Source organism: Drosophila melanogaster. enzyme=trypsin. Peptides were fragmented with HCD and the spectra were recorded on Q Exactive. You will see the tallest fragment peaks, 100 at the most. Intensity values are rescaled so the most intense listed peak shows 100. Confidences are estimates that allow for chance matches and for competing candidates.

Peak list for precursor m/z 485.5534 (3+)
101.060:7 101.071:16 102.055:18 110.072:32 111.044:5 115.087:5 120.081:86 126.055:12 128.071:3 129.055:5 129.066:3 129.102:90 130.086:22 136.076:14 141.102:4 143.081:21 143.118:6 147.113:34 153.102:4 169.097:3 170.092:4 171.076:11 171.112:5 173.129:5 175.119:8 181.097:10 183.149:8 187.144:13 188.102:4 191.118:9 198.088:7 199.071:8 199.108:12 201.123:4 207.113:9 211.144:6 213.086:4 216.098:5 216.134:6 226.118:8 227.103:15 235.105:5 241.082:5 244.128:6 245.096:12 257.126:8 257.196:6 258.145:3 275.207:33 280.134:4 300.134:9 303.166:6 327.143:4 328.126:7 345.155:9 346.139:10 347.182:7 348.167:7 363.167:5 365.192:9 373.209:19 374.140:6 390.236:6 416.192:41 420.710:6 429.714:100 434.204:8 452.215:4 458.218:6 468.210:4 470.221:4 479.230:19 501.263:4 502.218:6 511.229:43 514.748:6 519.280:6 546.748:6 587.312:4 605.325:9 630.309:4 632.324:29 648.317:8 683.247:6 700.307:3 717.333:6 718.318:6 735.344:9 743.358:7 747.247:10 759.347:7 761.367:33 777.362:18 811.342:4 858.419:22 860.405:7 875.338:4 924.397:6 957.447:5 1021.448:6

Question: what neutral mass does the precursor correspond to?
Result 1453.638 Da; calc: (m/z − 1.00728) × 3.

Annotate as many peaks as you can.
  147.113 y1 +K
  275.207 y2 +K
  390.236 y3 +D
  519.280 y4 +E
  648.317 y5 +E
  777.362 y6 +E
  924.397 y7 +M(+15.99)
  1021.448 y8 +P
  511.229 y8²⁺
  546.748 y9²⁺ +A
  216.098 b2 +QS
  363.167 b3 +F
  434.204 b4 +A
  129.102 y1-H2O
  130.086 y1-NH3
  257.196 y2-H2O
  373.209 y3-NH3
  501.263 y4-H2O
  630.309 y5-H2O
  759.347 y6-H2O
  860.405 y7-CH4SO
  957.447 y8-CH4SO
  479.230 y8-CH4SO²⁺
  502.218 y8-H2O²⁺
  514.748 y9-CH4SO²⁺
  198.088 b2-H2O
  199.071 b2-NH3
  345.155 b3-H2O
  346.139 b3-NH3
  416.192 b4-H2O
  101.071 a1
  188.102 a2
  374.140 int PM(+15.99)E
  747.247 int PM(+15.99)EEED
  102.055 imm E
  120.081 imm F

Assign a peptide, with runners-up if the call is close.
QSFAPM(+15.99)EEEDKK
Confidence in the match: 99%
Also possible: none in contention

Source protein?
LD11307p (Dmel\CG8545, A1Z909), residues 30 to 41.